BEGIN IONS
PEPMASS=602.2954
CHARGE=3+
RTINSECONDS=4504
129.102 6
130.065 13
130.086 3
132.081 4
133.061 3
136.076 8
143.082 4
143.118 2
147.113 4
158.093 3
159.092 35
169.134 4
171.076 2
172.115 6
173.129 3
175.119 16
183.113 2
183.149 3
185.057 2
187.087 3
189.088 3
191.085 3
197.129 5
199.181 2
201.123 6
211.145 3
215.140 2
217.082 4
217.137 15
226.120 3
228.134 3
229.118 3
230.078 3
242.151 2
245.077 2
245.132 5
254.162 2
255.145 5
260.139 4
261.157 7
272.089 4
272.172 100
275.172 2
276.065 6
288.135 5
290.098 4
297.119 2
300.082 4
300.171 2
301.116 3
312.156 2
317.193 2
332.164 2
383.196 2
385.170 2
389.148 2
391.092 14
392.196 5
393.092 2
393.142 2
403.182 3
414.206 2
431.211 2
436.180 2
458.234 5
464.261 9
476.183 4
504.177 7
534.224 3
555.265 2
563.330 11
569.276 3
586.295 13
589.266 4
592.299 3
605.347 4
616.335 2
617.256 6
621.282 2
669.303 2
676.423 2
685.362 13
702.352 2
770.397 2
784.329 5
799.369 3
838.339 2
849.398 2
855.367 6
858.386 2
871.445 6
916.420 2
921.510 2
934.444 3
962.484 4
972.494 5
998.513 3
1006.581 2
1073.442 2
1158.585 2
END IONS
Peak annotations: 175.119 = y1 +R | 272.172 = y2 +P | 458.234 = y4 +AD | 586.295 = y5 +Q | 685.362 = y6 +V | 871.445 = y7 +W | 972.494 = y8 +T | 245.132 = b2 +ML | 332.164 = b3 +S | 534.224 = b5 +SD | 934.444 = b8 +LWT | 158.093 = y1-NH3 | 254.162 = y2-H2O | 255.145 = y2-NH3 | 569.276 = y5-NH3 | 916.420 = b8-H2O | 217.137 = a2 | 173.129 = int. LS-CO | 183.113 = int. LS-H2O | 201.123 = int. LS | 228.134 = int. VQ | 229.118 = int. DL | 260.139 = int. WT-CO | 272.089 = int. SSD-H2O | 288.135 = int. WT | 290.098 = int. SSD | 300.171 = int. LW | 403.182 = int. LSSD | 159.092 = immonium W
ID: MLSSDLWTWVQADPR 99%
Chemical formula: C81H121N21O24S; Mass error: +1.6 ppm; Intensity explained: 52%; Neutral mass: 1803.864 Da; Order taken from the database: M1-L2, S4-D5, L6-W7, A12-D13
Probably mixed in: DC[Carbamidomethyl]DILLSMADNYMNK, 3+, precursor 601.60. Ions: 147.113 = y1 | 261.157 = y2 | 276.065 = b2 | 391.092 = b3 | 392.196 = y3 | 504.177 = b4 | 617.256 = b5 | 669.303 = y5 | 784.329 = y6 | 855.367 = y7 | 1073.442 = y9

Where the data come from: Proteins were proteolysed with trypsin. Acquired with HCD fragmentation.